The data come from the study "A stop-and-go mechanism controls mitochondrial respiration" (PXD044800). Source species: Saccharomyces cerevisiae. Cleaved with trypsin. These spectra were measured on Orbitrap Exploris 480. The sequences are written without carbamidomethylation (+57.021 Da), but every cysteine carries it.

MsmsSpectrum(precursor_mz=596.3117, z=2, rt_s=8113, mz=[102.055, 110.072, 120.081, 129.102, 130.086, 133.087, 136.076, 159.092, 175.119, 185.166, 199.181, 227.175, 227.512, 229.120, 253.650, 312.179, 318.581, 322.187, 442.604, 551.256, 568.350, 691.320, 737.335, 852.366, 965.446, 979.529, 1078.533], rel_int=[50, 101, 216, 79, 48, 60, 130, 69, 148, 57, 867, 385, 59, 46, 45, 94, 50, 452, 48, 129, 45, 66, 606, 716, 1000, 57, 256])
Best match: LLLDWNDFR
Confidence: near certain, 99%
Alternatives: none in contention
PTMs: none
Molecular formula: C56H82N14O15
Calculated mass: 1190.6084 Da
Error: +0.4 ppm
Explained intensity: 83%
Bond coverage: 7 of 8
From protein: Mitochondrial aspartate-glutamate transporter AGC1 (AGC1, Q12482)
Residues: 215-223
Organism: Saccharomyces cerevisiae
Observed mass: 1190.609 Da
Order taken from the database: N6-D7
Peak annotations: 120.081 immonium F, 159.092 immonium W, 175.119 y1+, 199.181 a2+, 227.175 b2+, 229.120 internal-LD, 322.187 y2+, 551.256 y4+, 737.335 y5+, 852.366 y6+, 965.446 y7+, 1078.533 y8+